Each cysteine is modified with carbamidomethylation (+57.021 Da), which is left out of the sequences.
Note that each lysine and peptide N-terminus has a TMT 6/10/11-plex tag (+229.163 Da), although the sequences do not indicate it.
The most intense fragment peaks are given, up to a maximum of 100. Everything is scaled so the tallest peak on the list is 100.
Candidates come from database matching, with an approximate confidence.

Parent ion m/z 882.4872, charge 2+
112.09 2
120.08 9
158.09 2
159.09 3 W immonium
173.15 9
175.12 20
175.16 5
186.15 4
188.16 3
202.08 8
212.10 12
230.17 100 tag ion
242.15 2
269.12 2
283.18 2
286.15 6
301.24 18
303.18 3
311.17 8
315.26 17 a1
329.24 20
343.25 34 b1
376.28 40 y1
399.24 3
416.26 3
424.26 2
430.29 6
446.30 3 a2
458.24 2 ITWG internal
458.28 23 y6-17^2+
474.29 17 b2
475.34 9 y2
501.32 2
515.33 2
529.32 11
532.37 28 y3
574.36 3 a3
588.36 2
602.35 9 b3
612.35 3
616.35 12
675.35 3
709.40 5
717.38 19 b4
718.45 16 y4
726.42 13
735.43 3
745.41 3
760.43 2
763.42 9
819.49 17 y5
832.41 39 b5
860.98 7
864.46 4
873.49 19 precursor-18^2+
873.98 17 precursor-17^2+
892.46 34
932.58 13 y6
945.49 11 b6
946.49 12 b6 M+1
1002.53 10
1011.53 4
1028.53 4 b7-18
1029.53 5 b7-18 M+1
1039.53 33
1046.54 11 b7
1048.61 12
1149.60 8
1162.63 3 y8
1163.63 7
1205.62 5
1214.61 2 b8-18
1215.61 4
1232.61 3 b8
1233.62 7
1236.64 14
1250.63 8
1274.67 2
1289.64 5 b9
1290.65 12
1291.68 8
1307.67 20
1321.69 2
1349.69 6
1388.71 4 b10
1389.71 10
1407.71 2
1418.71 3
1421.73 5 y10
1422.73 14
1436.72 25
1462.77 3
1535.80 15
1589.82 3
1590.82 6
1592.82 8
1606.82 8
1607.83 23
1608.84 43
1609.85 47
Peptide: LMQDDITWGVK
Certainty: fairly high
Mods: only the fixed ones
Monoisotopic mass: 1762.9693 Da
Bonds covered: 10 of 10
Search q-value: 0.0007
Stretches of unproven order: none

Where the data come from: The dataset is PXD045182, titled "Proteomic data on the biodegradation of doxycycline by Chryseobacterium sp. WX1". Taxon: Chryseobacterium sp. P567. A doxycycline-degrading bacterium, Chryseobacterium sp. WX1, was studied to understand the molecular basis of doxycycline degradation. Cells were grown in triplicate in degradation medium with or without doxycycline (50 mg/L) for 24 h, and proteomes were compared by TMT-labelled quantitative proteomics, with the pooled TMT sample fractionated into 14 runs. Recorded for this sample: strain: WX1; material: cells; time: 24 h; medium: doxycycline degradation medium. Protein cleavage by trypsin. Measured on Orbitrap Exploris 480 (HCD).